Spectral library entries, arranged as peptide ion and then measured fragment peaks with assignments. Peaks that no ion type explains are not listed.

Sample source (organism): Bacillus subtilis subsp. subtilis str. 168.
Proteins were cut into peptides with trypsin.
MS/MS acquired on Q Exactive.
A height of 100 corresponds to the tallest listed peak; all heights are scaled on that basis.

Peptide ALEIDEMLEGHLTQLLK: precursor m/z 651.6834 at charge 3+
102.055 4.6 = imm. E
110.072 3.7 = imm. H
129.102 10.7 = y1-18
130.086 8.4 = y1-17
147.113 15.6 = y1
157.134 100.0 = a2
185.129 50.0 = b2
197.128 7.4 = internal LT-18
199.181 3.5 = internal LL-28
201.122 2.3 = internal ID-28
215.139 18.0 = internal LT
217.083 1.6 = internal DE-28
225.123 4.1 = internal LE-18
227.176 2.7 = internal LL
229.117 2.2 = internal ID
243.134 8.2 = internal LE
245.077 15.1 = internal DE
260.197 9.7 = y2
314.171 8.9 = b3
340.148 5.6 = internal EID-18
358.161 8.0 = internal EID
373.279 2.4 = y3
374.176 1.5 = internal EML
376.119 6.6 = internal DEM
489.200 3.0 = internal IDEM
501.341 2.6 = y4
602.386 3.7 = y5
641.868 2.8 = y11^2
715.475 2.8 = y6
852.529 5.8 = y7
909.558 13.7 = y8
1038.600 12.4 = y9
1151.676 4.2 = y10
1282.728 2.0 = y11
1526.782 8.1 = y13
Estimated confidence: 99%

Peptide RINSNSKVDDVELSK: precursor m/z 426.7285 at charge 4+
102.056 24.0 = imm. E
129.103 100.0 = y1-18
130.087 33.6 = y1-17
147.113 51.0 = y1
173.129 3.7 = internal LS-28
187.108 9.7 = internal VD-28
201.124 5.6 = internal LS
215.104 7.4 = internal VD
216.134 23.9 = y2-18
234.145 84.3 = y2
242.198 5.2 = a2
270.192 15.2 = b2
330.130 7.6 = internal VDD
347.230 43.4 = y3
356.244 3.6 = a3
384.236 22.8 = b3
453.260 4.6 = b4-18
458.264 40.3 = y4-18
471.270 7.2 = b4
476.272 51.4 = y4
585.311 16.3 = b5
644.349 5.2 = a6
655.321 5.6 = b6-17
672.343 27.0 = b6
765.398 8.1 = y14-18^2
783.416 12.9 = b7-17
800.436 10.2 = b7
871.515 12.1 = a8
881.494 33.3 = b8-18
899.508 19.5 = b8
904.463 4.1 = y8
997.512 11.1 = b9-17
1014.535 33.0 = b9
1129.561 61.2 = b10
Estimated confidence: 99%

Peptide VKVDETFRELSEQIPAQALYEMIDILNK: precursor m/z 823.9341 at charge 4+
101.072 13.1 = imm. Q
102.055 7.2 = imm. E
104.053 4.5 = imm. M
120.081 20.9 = imm. F
129.102 38.0 = y1-18
130.086 5.7 = y1-17
136.076 100.0 = imm. Y
141.102 7.9 = internal PA-28
147.113 12.8 = y1
169.098 13.0 = internal PA
200.103 5.7 = internal AQ
201.124 9.0 = internal LS
228.170 6.1 = b2
229.119 7.9 = internal ID
244.130 4.4 = y2-17
261.156 27.1 = y2
265.117 8.5 = internal YE-28
277.154 4.6 = b5-18^2
293.113 17.6 = internal YE
297.156 53.4 = internal PAQ
342.202 9.0 = internal IDI
345.140 4.4 = internal SEQ
360.159 7.4 = internal MID
368.193 19.4 = internal PAQA
374.240 17.0 = y3
487.323 13.9 = y4
489.202 3.6 = internal EMID
602.357 15.6 = y5
715.439 12.4 = y6
725.878 3.5 = y12^2
846.476 23.9 = y7
975.518 25.4 = b8
1022.526 5.9 = y26^3
1138.582 33.7 = y9
1322.692 5.7 = y11
1433.712 3.4 = b12
1561.786 40.8 = b13
1646.855 13.3 = precursor^2
1656.842 5.8 = b14-18
1674.875 51.4 = b14
1971.006 4.9 = b17
2042.062 19.5 = b18
2155.129 7.6 = b19
Estimated confidence: 99%